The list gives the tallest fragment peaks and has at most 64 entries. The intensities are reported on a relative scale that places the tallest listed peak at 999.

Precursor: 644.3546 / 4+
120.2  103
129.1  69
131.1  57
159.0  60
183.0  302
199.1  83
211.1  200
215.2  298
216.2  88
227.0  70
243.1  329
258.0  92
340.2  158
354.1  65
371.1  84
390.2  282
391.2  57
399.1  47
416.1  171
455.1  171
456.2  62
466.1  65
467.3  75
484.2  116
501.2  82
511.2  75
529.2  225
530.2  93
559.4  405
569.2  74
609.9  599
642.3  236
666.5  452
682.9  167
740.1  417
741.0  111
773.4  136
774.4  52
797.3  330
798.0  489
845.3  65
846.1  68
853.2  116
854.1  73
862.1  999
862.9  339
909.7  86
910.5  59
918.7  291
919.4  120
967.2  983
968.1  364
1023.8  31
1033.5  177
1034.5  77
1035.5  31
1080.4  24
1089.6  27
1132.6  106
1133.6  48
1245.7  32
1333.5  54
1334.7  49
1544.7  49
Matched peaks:
y(14)++: 862.1
y(16)++: 967.2
y(10)++: 609.9
y(11)++: 666.5
y(12)++: 740.1
y(9)++: 559.4
y(13)++: 797.3
y(15)++: 918.7
y(3): 390.2
b(6): 642.3
b(5): 529.2
b(4): 416.1
y(17)+++: 682.9
y(14)-H2O++ or y(14)-NH3++: 853.2
immonium F: 120.2
b(5) isotope: 530.2
y(15)-H2O++: 909.7
a(5): 501.2
b(5)-H2O: 511.2
b(2): 159.0
y(3) isotope: 391.2
a(2): 131.1
b(4)-NH3: 399.1
y(17)++: 1023.8
y(18)++: 1080.4
Best match: ASQELIPIEDFITPVRFLDKSR
Certainty: confident, 99%
Competing matches: nothing close
Modified residues: none
Calculated mass: 2573.3853 Da
Bonds covered: 12 of 21
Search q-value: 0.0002
Source protein: Large ribosomal subunit protein mL40 (Mrpl40, Q9Z2Q5)
Position in protein: 78-99
Order not fixed by the main ion series: A1-S2, Q3-E4, P14-D19, K20-R22

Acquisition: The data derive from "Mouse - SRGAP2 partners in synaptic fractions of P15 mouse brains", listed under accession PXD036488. Sample organism: Mus musculus. Peptides were generated by digestion with trypsin. MS2 spectra: HCD, acquired on Orbitrap Fusion. Low-resolution MS/MS; allow 0.5 m/z on fragment masses.